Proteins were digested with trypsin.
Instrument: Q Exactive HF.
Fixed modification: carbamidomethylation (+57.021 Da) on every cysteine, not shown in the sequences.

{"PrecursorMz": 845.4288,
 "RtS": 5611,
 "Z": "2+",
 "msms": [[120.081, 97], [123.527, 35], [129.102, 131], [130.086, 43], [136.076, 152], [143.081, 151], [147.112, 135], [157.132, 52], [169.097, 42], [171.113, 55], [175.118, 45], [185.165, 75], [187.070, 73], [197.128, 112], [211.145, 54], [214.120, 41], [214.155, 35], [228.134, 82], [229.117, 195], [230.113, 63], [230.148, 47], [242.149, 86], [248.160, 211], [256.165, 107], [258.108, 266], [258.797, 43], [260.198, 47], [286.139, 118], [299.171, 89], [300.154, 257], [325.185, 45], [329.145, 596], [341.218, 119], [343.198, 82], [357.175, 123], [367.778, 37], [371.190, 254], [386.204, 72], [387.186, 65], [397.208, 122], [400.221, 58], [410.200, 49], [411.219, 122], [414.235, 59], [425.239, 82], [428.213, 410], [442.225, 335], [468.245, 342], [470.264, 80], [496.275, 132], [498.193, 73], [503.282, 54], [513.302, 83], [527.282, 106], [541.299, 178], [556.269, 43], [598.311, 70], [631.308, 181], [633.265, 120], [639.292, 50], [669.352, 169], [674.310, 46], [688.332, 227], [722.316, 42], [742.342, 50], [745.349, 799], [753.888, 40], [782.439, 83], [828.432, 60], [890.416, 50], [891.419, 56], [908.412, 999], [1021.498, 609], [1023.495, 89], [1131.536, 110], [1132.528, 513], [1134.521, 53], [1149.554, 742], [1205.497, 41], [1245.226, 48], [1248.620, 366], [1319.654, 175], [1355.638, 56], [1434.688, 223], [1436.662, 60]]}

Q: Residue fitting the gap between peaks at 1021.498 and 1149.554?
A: The distance between the peaks is 128.056, which fits the residue mass of glutamine (Q), 128.059.

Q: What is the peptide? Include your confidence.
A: AAIDAVQIYGGYGYTK, high, 99%

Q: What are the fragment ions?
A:
m/z 129.102: y(1)-H2O
m/z 130.086: y(1)-NH3
m/z 136.076: Imm-Y
m/z 143.081: b(2)
m/z 147.112: y(1)
m/z 171.113: internal AV
m/z 187.070: internal DA
m/z 214.155: internal QI-CO
m/z 228.134: internal VQ
m/z 229.117: internal ID
m/z 230.148: y(2)-H2O
m/z 242.149: internal QI
m/z 248.160: y(2)
m/z 256.165: b(3)
m/z 286.139: internal DAV
m/z 299.171: internal AVQ
m/z 300.154: internal AID
m/z 341.218: internal VQI
m/z 343.198: a(4)
m/z 371.190: b(4)
m/z 411.219: y(3)
m/z 414.235: a(5)
m/z 442.225: b(5)
m/z 468.245: y(4)
m/z 513.302: a(6)
m/z 541.299: b(6)
m/z 631.308: y(5)
m/z 669.352: b(7)
m/z 688.332: y(6)
m/z 745.349: y(7)
m/z 782.439: b(8)
m/z 908.412: y(8)
m/z 1021.498: y(9)
m/z 1131.536: y(10)-H2O
m/z 1132.528: y(10)-NH3
m/z 1149.554: y(10)
m/z 1248.620: y(11)
m/z 1319.654: y(12)
m/z 1434.688: y(13)